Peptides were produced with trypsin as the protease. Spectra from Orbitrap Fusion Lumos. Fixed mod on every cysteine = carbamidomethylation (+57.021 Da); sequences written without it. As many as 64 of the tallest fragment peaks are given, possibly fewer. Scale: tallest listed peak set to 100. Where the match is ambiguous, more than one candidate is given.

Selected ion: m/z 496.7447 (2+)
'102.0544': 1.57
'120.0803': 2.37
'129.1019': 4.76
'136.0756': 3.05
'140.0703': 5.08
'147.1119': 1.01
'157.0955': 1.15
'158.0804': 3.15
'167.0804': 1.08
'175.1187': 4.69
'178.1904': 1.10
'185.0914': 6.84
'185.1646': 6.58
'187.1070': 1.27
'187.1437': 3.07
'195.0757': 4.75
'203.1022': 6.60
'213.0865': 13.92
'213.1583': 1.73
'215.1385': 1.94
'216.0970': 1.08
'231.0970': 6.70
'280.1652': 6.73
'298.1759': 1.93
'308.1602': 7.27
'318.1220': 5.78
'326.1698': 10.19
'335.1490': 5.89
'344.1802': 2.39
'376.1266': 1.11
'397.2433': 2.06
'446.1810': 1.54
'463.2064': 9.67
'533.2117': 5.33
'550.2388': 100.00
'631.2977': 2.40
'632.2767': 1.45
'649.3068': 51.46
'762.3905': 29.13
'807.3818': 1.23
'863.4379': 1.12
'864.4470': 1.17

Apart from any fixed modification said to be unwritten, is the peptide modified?
No modification to report.

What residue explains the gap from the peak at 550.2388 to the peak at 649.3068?
The residue mass of valine (V) is 99.0684, which matches the gap of 99.0680.

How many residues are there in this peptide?
8 amino acid residues.

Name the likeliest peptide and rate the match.
1. ETLVSQCR - confident, 99%

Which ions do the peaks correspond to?
175.1187 (y1), 335.1490 (y2), 463.2064 (y3), 550.2388 (y4), 649.3068 (y5), 762.3905 (y6), 863.4379 (y7), 231.0970 (b2), 344.1802 (b3), 318.1220 (y2-NH3), 446.1810 (y3-NH3), 533.2117 (y4-NH3), 631.2977 (y5-H2O), 632.2767 (y5-NH3), 213.0865 (b2-H2O), 326.1698 (b3-H2O), 102.0544 (a1), 203.1022 (a2), 185.1646 (internal-LV-CO), 187.1070 (internal-VS), 187.1437 (internal-TL-CO), 213.1583 (internal-LV), 215.1385 (internal-TL), 216.0970 (internal-SQ), 376.1266 (internal-SQC), 864.4470 (y7 iso1)